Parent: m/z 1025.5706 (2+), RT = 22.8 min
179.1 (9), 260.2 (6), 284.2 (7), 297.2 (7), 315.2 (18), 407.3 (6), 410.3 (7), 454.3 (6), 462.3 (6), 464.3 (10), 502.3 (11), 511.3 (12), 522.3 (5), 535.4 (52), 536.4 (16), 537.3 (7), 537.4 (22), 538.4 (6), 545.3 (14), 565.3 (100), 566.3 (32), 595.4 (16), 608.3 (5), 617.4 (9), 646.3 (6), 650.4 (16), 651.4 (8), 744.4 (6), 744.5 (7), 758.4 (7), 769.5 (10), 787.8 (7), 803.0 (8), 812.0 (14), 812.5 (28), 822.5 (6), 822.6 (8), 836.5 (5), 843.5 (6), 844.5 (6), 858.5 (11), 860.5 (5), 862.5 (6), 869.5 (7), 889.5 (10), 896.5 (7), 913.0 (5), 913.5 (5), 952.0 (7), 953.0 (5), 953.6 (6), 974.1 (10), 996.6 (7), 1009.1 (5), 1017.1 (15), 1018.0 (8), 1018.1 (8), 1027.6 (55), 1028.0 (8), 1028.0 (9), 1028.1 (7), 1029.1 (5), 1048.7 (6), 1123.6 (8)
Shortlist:
  NISIHPLNEGLIVDAGFLK 0.99
Modifications: none; Calculated monoisotopic mass: 2049.1259 Da; Precursor error: +0.4 ppm; Share of listed intensity explained: 44%; Backbone bonds with an ion: 10 of 18; Taxon: Saccharomyces cerevisiae
Assignments:
260.2 y2
407.3 y3
464.3 y4
535.4 y5
650.4 y6
862.5 y8
812.0 y15 2+
315.2 b3
565.3 b5
889.5 b8
297.2 b3-H2O
410.3 b4-H2O
758.4 b7-NH3
537.4 a5
536.4 y5 isotope
566.3 b5 isotope
651.4 y6 isotope

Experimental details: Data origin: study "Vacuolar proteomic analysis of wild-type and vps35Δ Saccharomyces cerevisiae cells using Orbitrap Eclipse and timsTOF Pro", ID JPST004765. Species: Saccharomyces cerevisiae. Sample conditions: strain: BY4741; material: isolated vacuoles; genotype: vps35 deletion; time: stationary phase. Protein cleavage by trypsin. Low-resolution MS/MS; allow 0.5 m/z on fragment masses.